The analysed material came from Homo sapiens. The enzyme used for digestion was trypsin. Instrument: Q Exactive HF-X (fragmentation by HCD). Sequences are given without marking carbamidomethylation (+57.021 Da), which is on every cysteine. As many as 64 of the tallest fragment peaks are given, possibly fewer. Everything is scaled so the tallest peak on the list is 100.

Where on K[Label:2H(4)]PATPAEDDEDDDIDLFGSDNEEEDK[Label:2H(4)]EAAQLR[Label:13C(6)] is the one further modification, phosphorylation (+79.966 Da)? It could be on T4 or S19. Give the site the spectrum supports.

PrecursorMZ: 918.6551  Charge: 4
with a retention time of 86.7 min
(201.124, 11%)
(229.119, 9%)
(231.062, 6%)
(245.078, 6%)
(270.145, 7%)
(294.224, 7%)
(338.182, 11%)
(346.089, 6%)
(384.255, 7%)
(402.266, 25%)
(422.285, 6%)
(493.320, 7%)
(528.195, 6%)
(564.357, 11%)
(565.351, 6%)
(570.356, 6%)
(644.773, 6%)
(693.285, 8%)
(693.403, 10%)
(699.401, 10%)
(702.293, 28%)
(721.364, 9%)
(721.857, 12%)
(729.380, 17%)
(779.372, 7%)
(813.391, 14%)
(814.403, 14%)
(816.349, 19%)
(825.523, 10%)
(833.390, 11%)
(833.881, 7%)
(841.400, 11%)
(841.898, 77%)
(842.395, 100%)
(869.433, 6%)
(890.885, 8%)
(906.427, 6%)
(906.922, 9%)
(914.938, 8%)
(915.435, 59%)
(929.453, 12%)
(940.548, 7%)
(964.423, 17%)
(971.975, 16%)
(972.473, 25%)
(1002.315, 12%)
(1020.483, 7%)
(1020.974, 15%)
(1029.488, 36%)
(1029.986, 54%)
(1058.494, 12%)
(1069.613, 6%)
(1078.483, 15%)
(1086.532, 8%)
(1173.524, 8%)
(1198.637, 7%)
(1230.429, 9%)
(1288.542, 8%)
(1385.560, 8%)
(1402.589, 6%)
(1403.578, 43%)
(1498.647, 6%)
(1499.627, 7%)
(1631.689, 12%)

The site turns out to be S19: K[Label:2H(4)]PATPAEDDEDDDIDLFGS[Phospho]DNEEEDK[Label:2H(4)]EAAQLR[Label:13C(6)]. The modification must be on S19, not on T4, to fit b4 at 402.266, b13^2 at 702.293 and b13 at 1403.578.

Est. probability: 99%
Identified fragments: 201.124: int DI-CO, 229.119: int DI, 231.062: int DD, 245.078: int ED, 270.145: int PAT, 294.224: y2, 346.089: int DDD, 384.255: b4-H2O, 402.266: b4, 422.285: y3, 493.320: y4, 528.195: int PAEDD, 564.357: y5, 570.356: b6, 644.773: b12^2, 693.285: b13-H2O^2, 693.403: y6, 699.401: b7, 702.293: b13^2, 721.364: y12^2, 813.391: y14-H3PO4^2, 816.349: b15^2, 825.523: y7, 841.898: y15-H3PO4^2, 842.395: y15-H3PO4^2 iso1, 890.885: y15^2, 915.435: y16-H3PO4^2, 929.453: b9, 940.548: y8, 964.423: y16^2, 971.975: y17-H3PO4^2, 972.473: y17-H3PO4^2 iso1, 1029.488: y18-H3PO4^2, 1029.986: y18-H3PO4^2 iso1, 1058.494: b10, 1078.483: y18^2, 1173.524: b11, 1198.637: y10, 1288.542: b12, 1385.560: b13-H2O, 1403.578: b13, 1498.647: b14-H2O, 1499.627: b14-NH3, 1631.689: b15